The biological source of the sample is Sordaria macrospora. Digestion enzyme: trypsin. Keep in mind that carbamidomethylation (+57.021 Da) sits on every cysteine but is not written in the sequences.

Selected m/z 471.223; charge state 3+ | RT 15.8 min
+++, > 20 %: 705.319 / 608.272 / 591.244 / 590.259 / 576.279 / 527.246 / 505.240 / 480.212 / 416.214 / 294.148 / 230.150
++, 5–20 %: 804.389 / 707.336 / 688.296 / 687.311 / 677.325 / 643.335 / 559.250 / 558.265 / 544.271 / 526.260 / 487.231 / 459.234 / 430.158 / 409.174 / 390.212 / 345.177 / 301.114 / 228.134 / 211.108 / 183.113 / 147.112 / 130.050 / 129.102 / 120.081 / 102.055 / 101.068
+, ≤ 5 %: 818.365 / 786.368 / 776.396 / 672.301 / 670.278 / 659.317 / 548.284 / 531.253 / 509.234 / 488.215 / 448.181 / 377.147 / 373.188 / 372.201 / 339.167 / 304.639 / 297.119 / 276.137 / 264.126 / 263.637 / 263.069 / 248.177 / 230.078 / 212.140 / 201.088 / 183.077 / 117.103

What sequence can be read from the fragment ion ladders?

The uncharged mass of the precursor at m/z 471.223 (3+) is 1410.647 Da.

Start at 19.018 (water plus a proton) and follow the y series from the C-terminus:
y1 147.112: +128.094 = K
y2 294.148: +147.036 = M(+15.99)
y3 409.174: +115.026 = D
y4 480.212: +71.038 = A
y5 608.272: +128.060 = Q
y6 707.336: +99.064 = V
Gap between the last y ion and the whole peptide (MH+): 704.32 = residues left unassigned

From the N-terminus, the b series, with one proton (1.007) as its origin:
b ion 390.212: +389.205 = residues left unassigned
b ion 505.240: +115.028 = D
b ion 576.279: +71.039 = A
b ion 705.319: +129.040 = E
b ion 804.389: +99.070 = V

Partial sequence: <gap 389.205>DAEVQADM[+15.9949]K.

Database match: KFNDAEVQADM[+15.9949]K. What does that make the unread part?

The gap of 389.205 is KFN, calculated 389.206.
Total: 1410.645 Da calculated, 1410.647 Da from the precursor.

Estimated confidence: 99%
Interpreted peaks: 705.319 (b6), 505.240 (b4), 294.148 (y2), 480.212 (y4), 591.244 (y5-NH3), 576.279 (b5), 608.272 (y5), 416.214 (y4-CH4SO), 230.150 (y2-CH4SO), 590.259 (y5-H2O), 129.102 (y1-H2O), 102.055 (Imm-E), 544.271 (y5-CH4SO), 409.174 (y3), 804.389 (b7), 687.311 (b6-H2O), 677.325 (a6), 707.336 (y6), 430.158 (internal NDAE), 559.250 (b5-NH3), 688.296 (b6-NH3), 228.134 (internal VQ), 120.081 (Imm-F), 301.114 (internal NDA), 345.177 (y3-CH4SO), 390.212 (b3), 147.112 (y1), 487.231 (b4-H2O), 558.265 (b5-H2O), 276.137 (y2-H2O), 548.284 (a5), 786.368 (b7-H2O), 377.147 (internal FND), 488.215 (b4-NH3), 230.078 (internal ND), 776.396 (a7), 201.088 (internal AE), 818.365 (y7-H2O), 304.639 (y5 2+), 248.177 (a2), 373.188 (b3-NH3), 263.069 (internal DM[+15.9949]), 448.181 (internal FNDA), 183.077 (internal AE-H2O), 372.201 (b3-H2O)